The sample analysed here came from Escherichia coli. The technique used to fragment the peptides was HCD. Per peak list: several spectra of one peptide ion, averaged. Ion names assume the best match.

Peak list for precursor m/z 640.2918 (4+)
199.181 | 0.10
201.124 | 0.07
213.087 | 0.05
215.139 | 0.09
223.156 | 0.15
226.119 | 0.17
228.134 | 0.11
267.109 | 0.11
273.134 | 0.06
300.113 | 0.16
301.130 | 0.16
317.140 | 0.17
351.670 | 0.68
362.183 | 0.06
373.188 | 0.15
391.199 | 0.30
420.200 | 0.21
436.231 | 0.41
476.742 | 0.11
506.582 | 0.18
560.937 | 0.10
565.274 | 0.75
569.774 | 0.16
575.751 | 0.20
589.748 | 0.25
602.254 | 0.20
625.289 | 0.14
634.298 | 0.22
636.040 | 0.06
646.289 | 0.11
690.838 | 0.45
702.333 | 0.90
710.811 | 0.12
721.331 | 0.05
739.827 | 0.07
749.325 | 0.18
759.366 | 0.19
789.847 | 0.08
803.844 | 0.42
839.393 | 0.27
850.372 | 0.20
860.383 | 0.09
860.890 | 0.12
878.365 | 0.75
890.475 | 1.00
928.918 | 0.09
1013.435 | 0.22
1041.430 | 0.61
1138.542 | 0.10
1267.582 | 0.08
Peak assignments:
y3 436.231
y4 565.274
y5 702.333
y5++ 351.670
y6 839.393
y6++ 420.200
y7++ 476.742
y9 1138.542
y9++ 569.774
y10 1267.582
y10++ 634.298
y11++ 690.838
y12++ 759.366
y12+++ 506.582
y13+++ 560.937
b2 317.140
b5 602.254
b6 749.325
b7 878.365
b8 1041.430
b9++ 589.748
b10++ 646.289
b11++ 710.811
b13++ 803.844
b14++ 860.383
b15++ 928.918
y10-H2O++ 625.289
b2-NH3 300.113
a6 721.331
a7 850.372
a8 1013.435
prec-NH3++++ 636.040
int(HE) 267.109
int(YH-CO) 273.134
int(YH) 301.130
b14++ isotope 860.890
Match: C[Carbamidomethyl]RPGMFEYHLEGEIHHEFNR
Match confidence: 99%
Modified residues: carbamidomethylation on C1
Formula: C112H160N34O32S2
Theoretical neutral mass: 2557.1379 Da
Bonds covered: 13 of 19
Protein's organism: Escherichia coli
Residues whose order the peaks leave open: C1-R2, P3-M5, G12-E13, F18-R20